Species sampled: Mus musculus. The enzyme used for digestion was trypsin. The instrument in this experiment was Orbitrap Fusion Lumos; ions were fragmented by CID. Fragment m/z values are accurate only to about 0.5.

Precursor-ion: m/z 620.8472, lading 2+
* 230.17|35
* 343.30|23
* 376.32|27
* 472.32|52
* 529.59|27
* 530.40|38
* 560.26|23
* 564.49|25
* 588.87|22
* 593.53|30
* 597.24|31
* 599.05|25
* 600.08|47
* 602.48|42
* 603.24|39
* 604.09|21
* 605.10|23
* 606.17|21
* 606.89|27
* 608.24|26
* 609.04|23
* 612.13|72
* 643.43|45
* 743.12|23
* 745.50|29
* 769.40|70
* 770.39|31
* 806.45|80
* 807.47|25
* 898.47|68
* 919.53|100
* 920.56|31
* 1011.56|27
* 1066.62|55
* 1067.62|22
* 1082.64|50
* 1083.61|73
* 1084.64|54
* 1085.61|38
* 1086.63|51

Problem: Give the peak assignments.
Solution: b1 = 343.30, b2 = 472.32, prec-H2O(2+) = 612.13, b4 = 643.43, y6 = 769.40, y6 13C = 770.39, b5 = 806.45, b5 13C = 807.47, y7 = 898.47, b6 = 919.53, b6 13C = 920.56, b7 = 1066.62, b7 13C = 1067.62

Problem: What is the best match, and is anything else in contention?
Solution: [TMT6plex]-LEGNYLFR
Reliability: 99%
Other possibilities: none